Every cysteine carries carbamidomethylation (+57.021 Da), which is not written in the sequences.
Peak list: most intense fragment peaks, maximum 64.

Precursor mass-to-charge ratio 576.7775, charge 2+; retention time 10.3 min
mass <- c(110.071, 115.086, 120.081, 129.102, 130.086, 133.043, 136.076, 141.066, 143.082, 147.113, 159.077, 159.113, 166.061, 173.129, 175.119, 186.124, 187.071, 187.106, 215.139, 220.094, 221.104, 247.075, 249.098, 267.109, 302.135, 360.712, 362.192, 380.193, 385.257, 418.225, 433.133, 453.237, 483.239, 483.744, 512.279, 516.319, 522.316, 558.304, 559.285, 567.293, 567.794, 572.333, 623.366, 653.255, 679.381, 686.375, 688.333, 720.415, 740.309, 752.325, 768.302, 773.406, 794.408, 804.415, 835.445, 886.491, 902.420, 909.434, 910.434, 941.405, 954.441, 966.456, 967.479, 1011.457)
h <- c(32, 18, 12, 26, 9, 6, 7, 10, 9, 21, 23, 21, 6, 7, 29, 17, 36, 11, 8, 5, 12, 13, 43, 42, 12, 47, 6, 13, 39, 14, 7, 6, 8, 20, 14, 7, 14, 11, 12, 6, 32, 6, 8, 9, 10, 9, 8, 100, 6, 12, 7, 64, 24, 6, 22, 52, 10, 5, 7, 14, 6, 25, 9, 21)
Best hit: GEMDPTHPIR
Match confidence: 99%
Competing matches: n/a
Calculated monoisotopic mass: 1151.5393 Da
Matched intensity: 35%
Cleavages seen: 7 of 9
Measured neutral mass: 1151.540 Da
Stretches of unproven order: G1-E2, P8-I9
Assigned peaks: 110.07 (imm. H); 159.08 (a2+); 175.12 (y1+); 187.07 (b2+); 360.71 (y6++); 385.26 (y3+); 418.23 (y7++); 483.74 (y8++); 522.32 (y4+); 623.37 (y5+); 720.42 (y6+); 740.31 (a7+); 768.30 (b7+); 835.45 (y7+)

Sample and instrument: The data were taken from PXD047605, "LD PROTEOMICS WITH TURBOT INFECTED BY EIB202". The origin of the sample is Scophthalmus maximus. Digested with trypsin. Note that the data were acquired on Q Exactive HF with HCD fragmentation.